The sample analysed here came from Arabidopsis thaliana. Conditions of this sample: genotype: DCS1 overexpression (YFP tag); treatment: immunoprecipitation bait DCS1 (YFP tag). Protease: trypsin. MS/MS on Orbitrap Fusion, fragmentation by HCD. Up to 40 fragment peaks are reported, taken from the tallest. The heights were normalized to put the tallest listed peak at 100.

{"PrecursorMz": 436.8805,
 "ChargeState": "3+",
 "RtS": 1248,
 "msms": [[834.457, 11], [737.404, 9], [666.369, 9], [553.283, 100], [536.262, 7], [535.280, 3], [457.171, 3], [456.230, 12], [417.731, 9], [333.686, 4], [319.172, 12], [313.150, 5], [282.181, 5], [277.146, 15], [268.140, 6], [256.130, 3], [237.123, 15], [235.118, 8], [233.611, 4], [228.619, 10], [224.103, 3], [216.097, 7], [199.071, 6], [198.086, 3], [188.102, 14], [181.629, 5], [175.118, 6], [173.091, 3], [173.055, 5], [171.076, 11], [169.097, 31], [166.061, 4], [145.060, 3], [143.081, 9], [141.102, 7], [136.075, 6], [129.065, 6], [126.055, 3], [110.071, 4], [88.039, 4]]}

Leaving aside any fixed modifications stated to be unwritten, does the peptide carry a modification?
None.

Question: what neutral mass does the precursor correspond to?
Mass (neutral) 1307.620 Da, computed as (m/z − 1.00728) × 3.

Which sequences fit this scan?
{"NTDGSPAIPHGSR": "99%"}

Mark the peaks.
y1 175.118; y3 319.172; y4 456.230; y4^2 228.619; y5 553.283; y5^2 277.146; y6 666.369; y6^2 333.686; y7 737.404; y8 834.457; y8^2 417.731; b2 216.097; y5-NH3 536.262; y5-H2O^2 268.140; b2-H2O 198.086; b2-NH3 199.071; b5-H2O 457.171; a2 188.102; int(PA-CO) 141.102; int(GS) 145.060; int(PA) 169.097; int(DG) 173.055; int(PH) 235.118; int(SPA) 256.130; int(PAI) 282.181; int(GSPA) 313.150; Imm-D 88.039; Imm-H 110.071

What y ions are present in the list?
y1, y3, y4, y5, y6, y7 and y8.

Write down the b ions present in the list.
b2.

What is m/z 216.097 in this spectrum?
m/z 216.097 is due to b2, that is, the first 2 residues (NT), charge 1+.

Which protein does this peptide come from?
1,4-alpha-glucan-branching enzyme 2-2, chloroplastic/amyloplastic (SBE2.2, Q9LZS3), residues 222 to 234 (not unique: other genes encoding it, 1).